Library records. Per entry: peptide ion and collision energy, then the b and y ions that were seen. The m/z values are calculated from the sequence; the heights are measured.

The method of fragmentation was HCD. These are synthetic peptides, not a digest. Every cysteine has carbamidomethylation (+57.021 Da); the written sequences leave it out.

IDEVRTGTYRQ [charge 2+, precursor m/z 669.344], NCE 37
[
	147.0764/0.13 <y1>
	229.1183/0.39 <b2>
	358.1609/0.26 <b3>
	441.2330/0.06 <y7^2+>
	466.2408/0.06 <y3>
	490.7672/0.68 <y8^2+>
	555.2885/1.00 <y9^2+>
	596.3094/0.45 <b10^2+>
	612.8020/0.06 <y10^2+>
	613.3304/0.13 <b5>
	624.3100/0.23 <y5>
	725.3577/0.45 <y6>
	771.3995/0.03 <b7>
	872.4472/0.10 <b8>
	1035.5105/0.13 <b9>
]

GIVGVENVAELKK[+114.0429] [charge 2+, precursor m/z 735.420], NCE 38
[
	171.1128/0.50 <b2>
	261.1557/0.50 <y1>
	270.1812/0.17 <b3>
	327.2027/0.37 <b4>
	389.2507/1.00 <y2>
	426.2711/0.04 <b5>
	502.3347/0.61 <y3>
	555.3137/0.01 <b6>
	631.3774/0.26 <y4>
	669.3566/0.02 <b7>
	702.4145/0.65 <y5>
	801.4828/0.19 <y6>
	915.5258/0.21 <y7>
	1044.5684/0.23 <y8>
	1143.6368/0.05 <y9>
	1200.6583/0.19 <y10>
	1299.7267/0.04 <y11>
]

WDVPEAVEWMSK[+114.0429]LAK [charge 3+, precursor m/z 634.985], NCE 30
[
	147.1128/0.21 <y1>
	218.1499/0.23 <y2>
	302.1135/0.83 <b2>
	331.2340/0.12 <y3>
	401.1819/0.17 <b3>
	489.2655/0.13 <y7^2+>
	573.3719/0.26 <y4>
	660.4039/1.00 <y5>
	698.3144/0.45 <b6>
	751.8872/0.84 <y12^2+>
	791.4444/0.76 <y6>
	797.3828/0.18 <b7>
	801.4214/0.25 <y13^2+>
	926.4254/0.20 <b8>
	977.5237/0.84 <y7>
	1106.5663/0.54 <y8>
	1205.6348/0.16 <y9>
	1276.6719/0.13 <y10>
]

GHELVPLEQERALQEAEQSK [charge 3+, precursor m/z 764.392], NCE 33
[
	147.1128/0.07 <y1>
	195.0876/0.96 <b2>
	234.1448/0.22 <y2>
	324.1302/0.74 <b3>
	362.2034/0.11 <y3>
	437.2143/0.48 <b4>
	491.2460/0.09 <y4>
	536.2827/0.32 <b5>
	562.2831/0.10 <y5>
	633.3355/0.06 <b6>
	691.3257/0.04 <y6>
	708.8575/0.04 <y12^2+>
	773.3788/0.04 <y13^2+>
	800.9257/0.01 <b14^2+>
	819.3843/0.03 <y7>
	829.9208/0.02 <y14^2+>
	878.4472/1.00 <y15^2+>
	927.9814/0.20 <y16^2+>
	932.4683/0.01 <y8>
	984.5234/0.18 <y17^2+>
	1003.5055/0.02 <y9>
	1049.0448/0.23 <y18^2+>
	1159.6066/0.02 <y10>
	1755.8872/0.01 <y15>
]